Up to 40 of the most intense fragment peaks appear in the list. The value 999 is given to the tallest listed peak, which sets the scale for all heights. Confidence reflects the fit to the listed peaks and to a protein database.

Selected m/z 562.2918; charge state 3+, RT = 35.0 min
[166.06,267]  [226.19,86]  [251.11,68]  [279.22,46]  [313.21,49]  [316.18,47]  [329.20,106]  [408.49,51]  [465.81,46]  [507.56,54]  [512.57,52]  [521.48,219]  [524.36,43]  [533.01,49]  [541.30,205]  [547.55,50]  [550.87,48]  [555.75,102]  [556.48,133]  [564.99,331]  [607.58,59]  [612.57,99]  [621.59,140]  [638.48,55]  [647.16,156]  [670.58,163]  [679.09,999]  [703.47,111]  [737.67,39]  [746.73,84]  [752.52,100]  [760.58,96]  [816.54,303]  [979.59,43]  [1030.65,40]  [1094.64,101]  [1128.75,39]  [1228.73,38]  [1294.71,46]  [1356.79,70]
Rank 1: KGM(ox)KLELPQSIDYF (99%)
Monoisotopic mass: 1683.8542 Da | Error: -0.4 ppm | Intensity explained: 62% | Observed mass: 1683.854 Da | Order not fixed by the main ion series: K1-E6, P8-Q9
Fragment ions: 166.06 [y1 +F]; 329.20 [y2 +Y]; 703.47 [b6]; 816.54 [b7 +L]; 521.48 [b9²⁺ +PQ]; 1128.75 [b10 +S]; 564.99 [b10²⁺]; 621.59 [b11²⁺ +I]; 1356.79 [b12 +D]; 679.09 [b12²⁺]; 760.58 [b13²⁺ +Y]; 1094.64 [y9-NH3]; 316.18 [b3-NH3]; 512.57 [b9-H2O²⁺]; 612.57 [b11-H2O²⁺]

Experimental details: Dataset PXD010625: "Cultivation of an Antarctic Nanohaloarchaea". Sample details: run type: fraction series; organism: Candidatus Nanohaloarchaeum antarcticus with Halorubrum lacusprofundi (enrichment co-culture); material: cells (whole cell protein extract); extract: SDS-PAGE gel slice, in-gel trypsin digest; fraction: gel slice 95-175 kDa. Enzyme used for proteolysis: trypsin. Instrument: Orbitrap Fusion Lumos. The fragment scans are low resolution (about ±0.5 m/z).